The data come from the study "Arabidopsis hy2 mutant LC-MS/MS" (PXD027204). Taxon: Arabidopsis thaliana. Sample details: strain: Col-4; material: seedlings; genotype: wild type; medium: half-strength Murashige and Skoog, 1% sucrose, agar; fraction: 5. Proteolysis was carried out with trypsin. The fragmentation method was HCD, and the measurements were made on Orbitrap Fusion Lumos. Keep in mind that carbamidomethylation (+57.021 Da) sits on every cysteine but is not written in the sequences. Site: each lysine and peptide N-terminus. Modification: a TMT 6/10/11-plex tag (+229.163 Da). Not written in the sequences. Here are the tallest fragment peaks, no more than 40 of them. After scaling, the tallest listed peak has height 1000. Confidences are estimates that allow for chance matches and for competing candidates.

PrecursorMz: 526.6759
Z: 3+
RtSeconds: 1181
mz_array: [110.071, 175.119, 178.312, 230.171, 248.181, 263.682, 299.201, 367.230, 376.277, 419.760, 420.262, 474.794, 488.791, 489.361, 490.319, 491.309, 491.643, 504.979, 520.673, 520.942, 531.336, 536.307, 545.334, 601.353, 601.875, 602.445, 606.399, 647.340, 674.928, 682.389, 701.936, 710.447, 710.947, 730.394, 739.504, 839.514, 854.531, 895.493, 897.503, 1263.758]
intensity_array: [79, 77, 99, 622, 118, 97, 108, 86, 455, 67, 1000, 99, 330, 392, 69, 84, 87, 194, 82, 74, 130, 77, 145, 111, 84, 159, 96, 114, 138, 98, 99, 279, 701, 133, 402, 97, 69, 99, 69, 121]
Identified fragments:
ion	m/z
y1 +K	376.277
y2 +I	489.361
y3 +I	602.445
y4 +H	739.504
y5 +D	854.531
y6²⁺ +K	606.399
b1 +H	367.230
b3 +KD	839.514
b3²⁺	420.262
b4²⁺ +H	488.791
b5²⁺ +I	545.334
b6²⁺ +I	601.875
parent-H2O³⁺	520.673
imm. H	110.071
whole tag	230.171
Shortlist:
  HKDHIIK (0.99)
Modified residues: only the fixed ones; Formula: C64[13C]12H127N16[15N]3O16; Mass error: +2.3 ppm; Explained intensity: 55%; Cleavages seen: 6 of 6; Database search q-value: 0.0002; Measured neutral mass: 1577.006 Da; Order not fixed by the main ion series: none